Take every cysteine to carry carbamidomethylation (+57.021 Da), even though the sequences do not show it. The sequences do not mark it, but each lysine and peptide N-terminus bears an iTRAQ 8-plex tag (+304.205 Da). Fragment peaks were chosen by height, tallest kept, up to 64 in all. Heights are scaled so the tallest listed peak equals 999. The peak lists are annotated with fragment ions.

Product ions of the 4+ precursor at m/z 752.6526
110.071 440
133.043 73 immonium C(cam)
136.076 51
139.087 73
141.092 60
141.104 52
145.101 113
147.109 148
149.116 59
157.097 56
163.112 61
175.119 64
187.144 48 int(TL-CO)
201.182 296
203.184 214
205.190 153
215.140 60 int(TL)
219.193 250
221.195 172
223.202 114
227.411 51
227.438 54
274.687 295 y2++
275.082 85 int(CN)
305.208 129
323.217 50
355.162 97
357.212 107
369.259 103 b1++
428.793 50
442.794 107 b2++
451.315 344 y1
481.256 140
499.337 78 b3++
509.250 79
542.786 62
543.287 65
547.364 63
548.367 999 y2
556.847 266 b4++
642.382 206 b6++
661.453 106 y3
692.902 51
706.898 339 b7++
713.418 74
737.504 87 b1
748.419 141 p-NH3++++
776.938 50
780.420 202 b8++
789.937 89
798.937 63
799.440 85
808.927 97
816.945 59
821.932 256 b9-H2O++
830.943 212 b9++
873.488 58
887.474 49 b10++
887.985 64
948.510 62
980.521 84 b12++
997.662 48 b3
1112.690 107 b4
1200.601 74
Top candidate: KFLDGNEM(ox)TLADCNLLPK
Estimated confidence: high
Could also be: n/a
Mods: oxidation on M8 | Molecular formula: C111[13C]21H219N32[15N]3O39S2 | Calculated monoisotopic mass: 3006.6286 Da | Precursor mass error: -15.7 ppm | Matched intensity: 51% | Cleavages seen: 13 of 17 | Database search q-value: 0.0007

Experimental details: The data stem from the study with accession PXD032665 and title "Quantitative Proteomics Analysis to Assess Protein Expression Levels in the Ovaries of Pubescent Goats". This sample is of Capra hircus origin. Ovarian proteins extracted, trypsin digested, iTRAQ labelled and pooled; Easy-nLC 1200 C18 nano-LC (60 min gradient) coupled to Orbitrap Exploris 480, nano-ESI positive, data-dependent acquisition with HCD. Experimental condition: strain: Anhui white goat; material: ovary; itraq mix: prepubertal and pubertal ovaries. Enzyme used for proteolysis: trypsin.